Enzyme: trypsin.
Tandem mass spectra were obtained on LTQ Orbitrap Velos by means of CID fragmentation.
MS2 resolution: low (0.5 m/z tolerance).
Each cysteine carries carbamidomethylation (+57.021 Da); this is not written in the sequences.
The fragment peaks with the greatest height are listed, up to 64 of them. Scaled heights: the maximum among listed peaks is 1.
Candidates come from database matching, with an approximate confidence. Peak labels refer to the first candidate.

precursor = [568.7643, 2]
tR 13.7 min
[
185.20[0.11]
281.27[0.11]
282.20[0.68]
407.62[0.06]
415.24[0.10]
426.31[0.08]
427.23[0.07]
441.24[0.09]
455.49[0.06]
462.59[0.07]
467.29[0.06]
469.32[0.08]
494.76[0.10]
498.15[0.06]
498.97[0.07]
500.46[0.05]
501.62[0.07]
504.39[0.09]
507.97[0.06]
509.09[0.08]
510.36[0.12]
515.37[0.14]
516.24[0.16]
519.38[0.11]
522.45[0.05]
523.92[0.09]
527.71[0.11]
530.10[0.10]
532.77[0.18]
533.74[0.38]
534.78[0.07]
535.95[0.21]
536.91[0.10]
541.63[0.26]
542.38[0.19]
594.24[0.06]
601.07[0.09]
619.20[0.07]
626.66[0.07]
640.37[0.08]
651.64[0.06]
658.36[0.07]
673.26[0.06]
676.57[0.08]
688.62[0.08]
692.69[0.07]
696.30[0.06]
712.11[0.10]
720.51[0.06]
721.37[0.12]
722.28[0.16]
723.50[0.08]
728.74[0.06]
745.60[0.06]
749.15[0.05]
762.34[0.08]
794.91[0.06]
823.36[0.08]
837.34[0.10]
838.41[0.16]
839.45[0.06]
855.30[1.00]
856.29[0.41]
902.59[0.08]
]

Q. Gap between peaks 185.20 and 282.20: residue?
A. Peak-to-peak difference 97.00; matches proline (P), residue mass 97.05.

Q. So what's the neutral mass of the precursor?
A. It is 1135.514 Da, since (m/z − 1.00728) × 2 gives that value.

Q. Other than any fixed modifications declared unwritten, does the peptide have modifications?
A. Yes, record a heavy SILAC label on R10.

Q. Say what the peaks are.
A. 185.20: y1+ | 282.20: y2+ | 415.24: b4+ | 722.28: y6+ | 823.36: y7+ | 837.34: b8-H2O+ | 838.41: b8-NH3+ | 839.45: b8-NH3+ isotope | 855.30: b8+ | 856.29: b8+ isotope

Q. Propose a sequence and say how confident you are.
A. TPDTPNNDPR[Label:13C(6)15N(4)] 0.99

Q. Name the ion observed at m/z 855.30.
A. Ion b8+ is the peak at m/z 855.30: the first 8 residues (TPDTPNND), charge 1+.

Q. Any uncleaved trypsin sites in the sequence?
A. Zero missed sites.

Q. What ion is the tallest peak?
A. The signal at m/z 855.30 corresponds to b8+, namely the first 8 residues (TPDTPNND), charge 1+.